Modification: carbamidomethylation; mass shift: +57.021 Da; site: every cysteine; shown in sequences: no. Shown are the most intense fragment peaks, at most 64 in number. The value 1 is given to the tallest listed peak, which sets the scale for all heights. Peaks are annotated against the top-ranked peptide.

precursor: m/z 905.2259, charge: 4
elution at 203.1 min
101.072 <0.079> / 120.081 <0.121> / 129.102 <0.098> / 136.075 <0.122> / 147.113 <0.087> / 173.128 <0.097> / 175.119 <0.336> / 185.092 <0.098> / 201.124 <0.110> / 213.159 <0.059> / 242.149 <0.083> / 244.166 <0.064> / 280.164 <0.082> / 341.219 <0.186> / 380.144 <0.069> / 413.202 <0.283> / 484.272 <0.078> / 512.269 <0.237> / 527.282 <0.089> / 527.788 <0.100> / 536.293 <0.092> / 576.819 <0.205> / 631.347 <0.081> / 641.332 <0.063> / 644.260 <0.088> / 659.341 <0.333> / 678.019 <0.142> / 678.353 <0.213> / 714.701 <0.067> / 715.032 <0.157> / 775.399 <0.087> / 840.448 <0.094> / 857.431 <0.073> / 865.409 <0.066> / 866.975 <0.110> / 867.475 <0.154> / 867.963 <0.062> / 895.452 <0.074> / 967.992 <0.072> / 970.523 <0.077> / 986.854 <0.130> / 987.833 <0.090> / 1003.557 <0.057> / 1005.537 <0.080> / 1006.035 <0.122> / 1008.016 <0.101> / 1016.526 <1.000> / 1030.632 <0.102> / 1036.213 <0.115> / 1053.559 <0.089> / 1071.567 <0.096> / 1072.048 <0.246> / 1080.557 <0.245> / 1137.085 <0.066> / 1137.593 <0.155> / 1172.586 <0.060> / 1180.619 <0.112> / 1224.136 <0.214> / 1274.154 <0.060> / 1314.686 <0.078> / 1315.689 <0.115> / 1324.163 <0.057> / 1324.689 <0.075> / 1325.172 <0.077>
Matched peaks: [(175.119, "y1"), (866.975, "y15++"), (967.992, "y17++"), (1016.526, "y18++"), (678.019, "y18+++"), (1080.557, "y19++"), (1137.085, "y20++"), (1180.619, "y21++"), (1224.136, "y22++"), (1324.163, "y24++"), (986.854, "y27+++"), (185.092, "b2"), (413.202, "b4"), (512.269, "b5"), (659.341, "b6"), (857.431, "b8"), (970.523, "b9"), (1071.567, "b10"), (1008.016, "y18-NH3++"), (1072.048, "y19-NH3++"), (1315.689, "y24-NH3++"), (280.164, "b3-H2O"), (641.332, "b6-H2O"), (1053.559, "b10-H2O"), (631.347, "a6"), (173.128, "internal SL-CO"), (201.124, "internal SL"), (242.149, "internal IQ"), (101.072, "imm. Q"), (120.081, "imm. F"), (678.353, "y18+++ M+1"), (867.475, "y15++ M+1"), (1137.593, "y20++ M+1")]
Peptide call: PSLDVFPTLTVSSIQPSDCHTTVRPAKPPVVDR at M+1
Assignment confidence: 90%
Close rivals: -
Elemental formula: C159H258N44O50S
Cleavages seen: 15 of 32
From protein: STAM-binding protein (STAMBP, O95630)
Position in protein: 203-235
Order not shown by the fragments: P1-S2, L3-D4, P7-T8, S17-D18, C19-D32

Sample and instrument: Organism: Homo sapiens. Recorded for this sample: material: cell line; strain: A2780CP70. The enzyme used for digestion was trypsin. The peptide ions were fragmented by HCD.